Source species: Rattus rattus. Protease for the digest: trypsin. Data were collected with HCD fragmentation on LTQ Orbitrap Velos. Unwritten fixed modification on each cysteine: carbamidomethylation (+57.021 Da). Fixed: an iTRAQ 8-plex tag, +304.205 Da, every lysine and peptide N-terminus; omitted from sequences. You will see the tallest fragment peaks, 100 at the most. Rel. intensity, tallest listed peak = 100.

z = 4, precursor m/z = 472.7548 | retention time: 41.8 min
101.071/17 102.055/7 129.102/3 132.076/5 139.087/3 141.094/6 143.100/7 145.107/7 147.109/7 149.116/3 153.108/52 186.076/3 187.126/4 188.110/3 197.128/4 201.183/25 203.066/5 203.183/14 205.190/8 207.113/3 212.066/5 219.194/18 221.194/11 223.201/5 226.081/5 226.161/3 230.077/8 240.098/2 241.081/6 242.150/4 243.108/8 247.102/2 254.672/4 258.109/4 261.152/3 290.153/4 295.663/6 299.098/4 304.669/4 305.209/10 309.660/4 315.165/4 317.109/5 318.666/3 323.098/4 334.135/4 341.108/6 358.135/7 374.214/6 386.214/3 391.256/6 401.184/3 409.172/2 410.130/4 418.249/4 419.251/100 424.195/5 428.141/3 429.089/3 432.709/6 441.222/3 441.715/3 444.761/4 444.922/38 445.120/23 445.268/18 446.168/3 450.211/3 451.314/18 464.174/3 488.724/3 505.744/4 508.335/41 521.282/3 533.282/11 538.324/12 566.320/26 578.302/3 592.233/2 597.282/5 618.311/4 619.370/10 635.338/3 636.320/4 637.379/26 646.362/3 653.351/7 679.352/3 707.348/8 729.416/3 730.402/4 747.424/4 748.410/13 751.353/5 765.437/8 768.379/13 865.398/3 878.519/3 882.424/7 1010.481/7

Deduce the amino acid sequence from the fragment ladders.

A precursor at m/z 472.7548 with charge 4+ means a neutral mass of 1886.990 Da.

y series | from C-terminus | start H2O + H+ (19.018):
y1 451.314: +432.296 = K(+304.21)
y2 508.335: +57.021 = G
y3 637.379: +129.044 = E
y4 765.437: +128.058 = Q
y5 878.519: +113.082 = L/I
From the last y ion to the intact peptide (MH+): 1009.48 = an open gap

b ions read from the N-terminal end; the starting point is a proton (1.007):
b1 419.251: +418.244 = N with the terminal +304.21
b2 566.320: +147.069 = F
b3 653.351: +87.031 = S
b4 768.379: +115.028 = D
b5 882.424: +114.045 = N
b6 1010.481: +128.057 = Q

The peptide assignment is NFSDNQLQEGK, for which the calculated mass is 1886.995 Da. Caveat: nothing in these steps tells L from I.

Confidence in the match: 0.99
Explained peaks:
ion	m/z
imm(Q)	101.071
imm(E)	102.055
y1(2+)	226.161
y2(2+)	254.672
internal SDN-H2O	299.098
tag ion	305.209
internal SDN	317.109
internal DNQ	358.135
y4-H2O(2+)	374.214
a1	391.256
b1	419.251
y1	451.314
internal FSDN	464.174
y2	508.335
a2	538.324
b2	566.320
y3-H2O	619.370
b3-H2O	635.338
b3-NH3	636.320
y3	637.379
b3	653.351
y4-H2O	747.424
y4-NH3	748.410
b4-NH3	751.353
y4	765.437
b4	768.379
b5-NH3	865.398
y5	878.519
b5	882.424
b6	1010.481